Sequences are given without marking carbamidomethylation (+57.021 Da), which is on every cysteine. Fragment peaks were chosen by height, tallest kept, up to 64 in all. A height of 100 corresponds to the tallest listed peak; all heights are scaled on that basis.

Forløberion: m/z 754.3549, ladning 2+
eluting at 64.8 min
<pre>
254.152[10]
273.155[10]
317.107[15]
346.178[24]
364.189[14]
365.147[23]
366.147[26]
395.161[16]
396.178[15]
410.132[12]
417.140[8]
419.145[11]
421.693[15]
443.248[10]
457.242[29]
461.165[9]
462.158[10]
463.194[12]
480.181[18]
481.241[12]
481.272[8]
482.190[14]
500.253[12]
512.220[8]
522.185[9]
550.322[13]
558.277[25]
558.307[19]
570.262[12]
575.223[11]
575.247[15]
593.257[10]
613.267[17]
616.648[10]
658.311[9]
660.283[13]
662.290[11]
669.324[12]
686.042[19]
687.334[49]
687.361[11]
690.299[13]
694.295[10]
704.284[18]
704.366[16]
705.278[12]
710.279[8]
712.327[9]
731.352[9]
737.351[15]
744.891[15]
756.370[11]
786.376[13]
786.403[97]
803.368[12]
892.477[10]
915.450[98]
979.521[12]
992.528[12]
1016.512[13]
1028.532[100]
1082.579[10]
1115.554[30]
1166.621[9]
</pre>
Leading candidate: GGDYSLEVETFYK [secure]
Calculated mass: 1506.6878 Da
Matched intensity: 48%
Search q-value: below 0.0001
From protein: isocitrate dehydrogenase (NADP(+)) (SAMN05444388_10680, A0A1M5PWA5)
Measured neutral mass: 1506.695 Da
What each peak is:
<pre>
254.152[10] (unassigned)
273.155[10] (unassigned)
317.107[15] (unassigned)
346.178[24] (internal-YSL-H2O)
364.189[14] (internal-YSL)
365.147[23] (unassigned)
366.147[26] (unassigned)
395.161[16] (unassigned)
396.178[15] (unassigned)
410.132[12] (unassigned)
417.140[8] (unassigned)
419.145[11] (unassigned)
421.693[15] (unassigned)
443.248[10] (unassigned)
457.242[29] (y3)
461.165[9] (unassigned)
462.158[10] (b5-H2O)
463.194[12] (unassigned)
480.181[18] (b5)
481.241[12] (unassigned)
481.272[8] (unassigned)
482.190[14] (unassigned)
500.253[12] (unassigned)
512.220[8] (unassigned)
522.185[9] (unassigned)
550.322[13] (unassigned)
558.277[25] (y9^2)
558.307[19] (unassigned)
570.262[12] (unassigned)
575.223[11] (unassigned)
575.247[15] (b6-H2O)
593.257[10] (b6)
613.267[17] (unassigned)
616.648[10] (unassigned)
658.311[9] (unassigned)
660.283[13] (unassigned)
662.290[11] (unassigned)
669.324[12] (y5-H2O)
686.042[19] (unassigned)
687.334[49] (y5)
687.361[11] (unassigned)
690.299[13] (unassigned)
694.295[10] (unassigned)
704.284[18] (b7-H2O)
704.366[16] (unassigned)
705.278[12] (unassigned)
710.279[8] (unassigned)
712.327[9] (unassigned)
731.352[9] (unassigned)
737.351[15] (unassigned)
744.891[15] (unassigned)
756.370[11] (unassigned)
786.376[13] (unassigned)
786.403[97] (y6)
803.368[12] (b8-H2O)
892.477[10] (unassigned)
915.450[98] (y7)
979.521[12] (unassigned)
992.528[12] (unassigned)
1016.512[13] (unassigned)
1028.532[100] (y8)
1082.579[10] (unassigned)
1115.554[30] (y9)
1166.621[9] (unassigned)
</pre>

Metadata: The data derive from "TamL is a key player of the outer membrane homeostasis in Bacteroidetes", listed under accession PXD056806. Sample source (organism): Flavobacterium johnsoniae. Recorded for this sample: medium: CYE medium. The protease used was trypsin. Data acquired on timsTOF Pro.